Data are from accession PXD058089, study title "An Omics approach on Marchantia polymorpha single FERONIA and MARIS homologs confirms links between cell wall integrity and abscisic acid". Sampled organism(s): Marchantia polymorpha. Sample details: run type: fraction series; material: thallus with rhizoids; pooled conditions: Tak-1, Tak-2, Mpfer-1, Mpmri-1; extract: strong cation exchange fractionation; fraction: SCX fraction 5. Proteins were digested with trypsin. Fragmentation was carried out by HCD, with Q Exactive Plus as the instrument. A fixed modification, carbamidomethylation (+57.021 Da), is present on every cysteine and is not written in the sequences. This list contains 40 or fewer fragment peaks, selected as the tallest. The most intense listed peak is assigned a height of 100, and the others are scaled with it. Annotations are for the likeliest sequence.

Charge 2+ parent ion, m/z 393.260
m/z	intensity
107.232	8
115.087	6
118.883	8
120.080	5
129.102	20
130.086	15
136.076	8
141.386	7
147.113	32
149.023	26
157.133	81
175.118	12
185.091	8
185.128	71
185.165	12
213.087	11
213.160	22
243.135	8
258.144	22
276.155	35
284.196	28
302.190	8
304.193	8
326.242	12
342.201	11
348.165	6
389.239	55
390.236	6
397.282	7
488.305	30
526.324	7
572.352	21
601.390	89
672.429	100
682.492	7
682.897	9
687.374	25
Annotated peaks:
129.102	y1-H2O+
130.086	y1-NH3+
147.113	y1+
157.133	a2+
185.128	b2+
185.165	internal-LV-CO
213.160	internal-LV
243.135	internal-LE
258.144	y2-H2O+
276.155	y2+
284.196	internal-ALV
326.242	internal-LVL
342.201	internal-VLE
389.239	y3+
397.282	b4+
488.305	y4+
601.390	y5+
672.429	y6+
Putative IDs:
- IALVLEK | high
PTMs: none | Molecular formula: C37H68N8O10 | Monoisotopic mass: 784.5058 Da | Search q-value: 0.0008 | Protein match: MATH domain-containing protein (AXG93_4510s1050, A0A176WFE5) | Precursor neutral mass: 784.505 Da | Order taken from the database: none